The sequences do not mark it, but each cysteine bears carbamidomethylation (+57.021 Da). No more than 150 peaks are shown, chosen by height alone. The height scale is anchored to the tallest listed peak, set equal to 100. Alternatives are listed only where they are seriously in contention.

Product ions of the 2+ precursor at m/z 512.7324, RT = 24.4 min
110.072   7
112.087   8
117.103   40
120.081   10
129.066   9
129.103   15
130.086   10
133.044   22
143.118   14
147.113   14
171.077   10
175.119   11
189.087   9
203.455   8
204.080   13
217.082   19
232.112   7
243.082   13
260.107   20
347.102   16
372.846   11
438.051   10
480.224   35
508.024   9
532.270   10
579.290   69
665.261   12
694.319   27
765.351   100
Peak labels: y7 at 765.351 | y5 at 579.290 | y4 at 480.224 | y6 at 694.319 | immonium C(cam) at 133.044 | b2 at 260.107 | internal-CAD at 347.102 | y1 at 175.119 | immonium R-NH3 at 112.087 | a2 at 232.112
Sequence: VCADVSMSR
Posterior probability: 99%
Mods: only the fixed ones
Elemental formula: C39H69N13O15S2
Error: +2.4 ppm
Intensity explained: 56%
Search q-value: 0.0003
Residues whose order the peaks leave open: V1-C2, S6-S8

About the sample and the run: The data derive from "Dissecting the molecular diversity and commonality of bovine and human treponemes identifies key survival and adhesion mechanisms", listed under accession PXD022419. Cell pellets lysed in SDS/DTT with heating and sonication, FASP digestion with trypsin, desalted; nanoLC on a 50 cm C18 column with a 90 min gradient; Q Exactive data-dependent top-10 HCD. Sample details: organism: Treponema pedis; material: cell pellet. Digestion: trypsin. The instrument was Q Exactive.